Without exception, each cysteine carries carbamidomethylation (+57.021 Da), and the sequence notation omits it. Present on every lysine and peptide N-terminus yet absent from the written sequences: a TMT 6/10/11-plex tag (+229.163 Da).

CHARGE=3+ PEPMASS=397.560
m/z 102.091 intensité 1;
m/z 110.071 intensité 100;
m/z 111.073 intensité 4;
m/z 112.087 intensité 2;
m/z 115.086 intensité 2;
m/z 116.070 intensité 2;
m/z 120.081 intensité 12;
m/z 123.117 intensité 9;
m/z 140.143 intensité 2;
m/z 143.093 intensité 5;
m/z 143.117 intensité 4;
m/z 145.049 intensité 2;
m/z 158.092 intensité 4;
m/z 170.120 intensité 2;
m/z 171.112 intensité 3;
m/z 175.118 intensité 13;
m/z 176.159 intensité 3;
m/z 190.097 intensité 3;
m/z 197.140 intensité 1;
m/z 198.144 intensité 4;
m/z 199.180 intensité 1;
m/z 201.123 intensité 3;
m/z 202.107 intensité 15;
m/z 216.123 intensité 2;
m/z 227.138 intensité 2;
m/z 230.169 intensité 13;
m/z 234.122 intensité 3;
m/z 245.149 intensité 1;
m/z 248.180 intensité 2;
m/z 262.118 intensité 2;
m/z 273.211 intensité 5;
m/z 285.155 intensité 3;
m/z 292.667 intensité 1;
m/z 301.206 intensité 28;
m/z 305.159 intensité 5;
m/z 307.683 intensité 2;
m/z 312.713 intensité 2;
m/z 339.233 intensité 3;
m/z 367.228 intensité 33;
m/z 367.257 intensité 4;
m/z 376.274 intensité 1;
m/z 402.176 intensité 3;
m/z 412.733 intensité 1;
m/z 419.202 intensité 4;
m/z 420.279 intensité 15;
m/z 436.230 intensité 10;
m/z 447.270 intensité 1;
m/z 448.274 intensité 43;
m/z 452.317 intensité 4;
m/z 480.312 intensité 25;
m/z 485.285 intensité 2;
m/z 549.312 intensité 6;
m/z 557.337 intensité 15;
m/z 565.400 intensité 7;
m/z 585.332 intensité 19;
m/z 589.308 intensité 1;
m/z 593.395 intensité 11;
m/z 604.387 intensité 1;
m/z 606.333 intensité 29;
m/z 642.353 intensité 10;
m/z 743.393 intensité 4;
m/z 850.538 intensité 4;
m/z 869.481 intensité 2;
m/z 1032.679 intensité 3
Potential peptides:
  AFHGLNFR | very strong
Modifications: only the fixed ones
Monoisotopic mass: 1189.6559 Da
Matched intensity: 68%
Species: Nematostella vectensis
Neutral mass: 1189.658 Da
Annotation:
m/z 102.091 intensité 1 ?;
m/z 110.071 intensité 100 imm. H;
m/z 111.073 intensité 4 imm. H+i;
m/z 112.087 intensité 2 imm. R-NH3;
m/z 115.086 intensité 2 ?;
m/z 116.070 intensité 2 ?;
m/z 120.081 intensité 12 imm. F;
m/z 123.117 intensité 9 ?;
m/z 140.143 intensité 2 ?;
m/z 143.093 intensité 5 ?;
m/z 143.117 intensité 4 int. GL-CO;
m/z 145.049 intensité 2 ?;
m/z 158.092 intensité 4 y1-NH3;
m/z 170.120 intensité 2 ?;
m/z 171.112 intensité 3 int. GL;
m/z 175.118 intensité 13 y1;
m/z 176.159 intensité 3 ?;
m/z 190.097 intensité 3 ?;
m/z 197.140 intensité 1 ?;
m/z 198.144 intensité 4 ?;
m/z 199.180 intensité 1 ?;
m/z 201.123 intensité 3 ?;
m/z 202.107 intensité 15 ?;
m/z 216.123 intensité 2 ?;
m/z 227.138 intensité 2 ?;
m/z 230.169 intensité 13 intact tag;
m/z 234.122 intensité 3 int. NF-CO;
m/z 245.149 intensité 1 ?;
m/z 248.180 intensité 2 ?;
m/z 262.118 intensité 2 int. NF;
m/z 273.211 intensité 5 a1;
m/z 285.155 intensité 3 int. GLN;
m/z 292.667 intensité 1 ?;
m/z 301.206 intensité 28 b1;
m/z 305.159 intensité 5 y2-NH3;
m/z 307.683 intensité 2 ?;
m/z 312.713 intensité 2 ?;
m/z 339.233 intensité 3 ?;
m/z 367.228 intensité 33 ?;
m/z 367.257 intensité 4 ?;
m/z 376.274 intensité 1 ?;
m/z 402.176 intensité 3 ?;
m/z 412.733 intensité 1 ?;
m/z 419.202 intensité 4 y3-NH3;
m/z 420.279 intensité 15 a2;
m/z 436.230 intensité 10 y3;
m/z 447.270 intensité 1 ?;
m/z 448.274 intensité 43 b2;
m/z 452.317 intensité 4 ?;
m/z 480.312 intensité 25 ?;
m/z 485.285 intensité 2 ?;
m/z 549.312 intensité 6 y4;
m/z 557.337 intensité 15 a3;
m/z 565.400 intensité 7 ?;
m/z 585.332 intensité 19 b3;
m/z 589.308 intensité 1 y5-NH3;
m/z 593.395 intensité 11 ?;
m/z 604.387 intensité 1 ?;
m/z 606.333 intensité 29 y5;
m/z 642.353 intensité 10 b4;
m/z 743.393 intensité 4 y6;
m/z 850.538 intensité 4 ?;
m/z 869.481 intensité 2 b6;
m/z 1032.679 intensité 3 ?

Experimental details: Species sampled: Nematostella vectensis. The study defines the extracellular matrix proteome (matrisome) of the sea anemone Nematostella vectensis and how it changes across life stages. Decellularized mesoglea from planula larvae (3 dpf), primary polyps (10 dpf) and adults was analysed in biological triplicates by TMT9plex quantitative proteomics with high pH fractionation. The sample: material: decellularized mesoglea (extracellular matrix). Digestion of the proteins employed trypsin. MS instrument: Q Exactive.